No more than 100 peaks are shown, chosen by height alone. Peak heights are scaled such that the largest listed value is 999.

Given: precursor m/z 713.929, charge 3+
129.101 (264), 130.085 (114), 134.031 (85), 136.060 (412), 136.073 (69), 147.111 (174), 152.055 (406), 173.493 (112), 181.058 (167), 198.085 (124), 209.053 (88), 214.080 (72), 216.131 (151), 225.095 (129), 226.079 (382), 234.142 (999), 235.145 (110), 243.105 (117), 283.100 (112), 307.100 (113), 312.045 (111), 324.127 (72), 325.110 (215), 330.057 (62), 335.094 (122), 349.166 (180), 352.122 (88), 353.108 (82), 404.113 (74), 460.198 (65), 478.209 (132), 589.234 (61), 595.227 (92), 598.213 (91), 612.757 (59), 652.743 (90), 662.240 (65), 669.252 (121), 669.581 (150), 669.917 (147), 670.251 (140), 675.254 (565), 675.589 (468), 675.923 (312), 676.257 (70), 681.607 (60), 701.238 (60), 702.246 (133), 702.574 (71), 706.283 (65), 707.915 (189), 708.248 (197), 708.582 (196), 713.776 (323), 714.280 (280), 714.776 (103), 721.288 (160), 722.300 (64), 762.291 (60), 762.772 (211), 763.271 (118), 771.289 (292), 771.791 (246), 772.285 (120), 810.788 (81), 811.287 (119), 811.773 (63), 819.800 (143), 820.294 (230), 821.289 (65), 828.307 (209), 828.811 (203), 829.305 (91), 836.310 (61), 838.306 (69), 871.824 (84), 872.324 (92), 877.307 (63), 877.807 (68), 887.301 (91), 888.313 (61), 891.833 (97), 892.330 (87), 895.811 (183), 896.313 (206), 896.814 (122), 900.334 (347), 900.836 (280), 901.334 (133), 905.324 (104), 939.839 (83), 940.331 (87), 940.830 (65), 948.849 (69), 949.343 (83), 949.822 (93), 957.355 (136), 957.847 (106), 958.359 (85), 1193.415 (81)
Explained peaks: y1 +K = 147.111 | y2 +S = 234.142 | y3 +D = 349.166 | y4 +E = 478.209 | y6 +NE = 721.288 | y7 +D = 836.310 | y12++ = 762.772 | y13++ +D = 820.294 | y14++ +N = 877.307 | b2 +QN = 243.105 | y1-H2O = 129.101 | y1-NH3 = 130.085 | y2-H2O = 216.131 | y4-H2O = 460.198 | y5-H2O = 589.234 | y8-H3PO4 = 905.324 | y10-H3PO4++ = 612.757 | y13-H3PO4++ = 771.289 | y13-H2O++ = 811.287 | y13-NH3++ = 811.773 | y14-H3PO4++ = 828.307 | y15-H3PO4++ = 871.824 | y16-H3PO4++ = 900.334 | b2-H2O = 225.095 | b2-NH3 = 226.079 | b3-NH3 = 283.100 | b6-H2O = 598.213 | b9-NH3 = 957.355 | b12-H2O++ = 701.238 | b15-H2O++ = 887.301 | p-H2O+++ = 707.915 | imm. Y = 136.073 | y2 13C = 235.145 | p-H2O+++ 13C = 708.248 | p-H2O+++ 13C2 = 708.582 | y6 13C = 722.300 | y12++ 13C = 763.271 | y13-H3PO4++ 13C = 771.791 | y13-H3PO4++ 13C2 = 772.285 | y14-H3PO4++ 13C = 828.811 | y14-H3PO4++ 13C2 = 829.305 | y15-H3PO4++ 13C = 872.324 | y14++ 13C = 877.807 | y16-H3PO4++ 13C = 900.836 | y16-H3PO4++ 13C2 = 901.334 | b9-NH3 13C = 958.359
Possible peptides:
  QNGSNDSDRYS(ph)DNEEDSK (confidence 65%)
  QNGSNDS(ph)DRYSDNEEDSK (confidence 35%)
The doubt is over which residue is modified.
From protein: Lamina-associated polypeptide 2, isoforms beta/gamma (TMPO, P42167)
Position in protein: 174-191
Protein's organism: Homo sapiens
Precursor neutral mass: 2138.765 Da

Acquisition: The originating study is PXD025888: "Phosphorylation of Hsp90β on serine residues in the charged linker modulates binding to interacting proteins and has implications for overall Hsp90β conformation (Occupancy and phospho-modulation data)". Sample species: Homo sapiens. Note that the instrument was Orbitrap Fusion.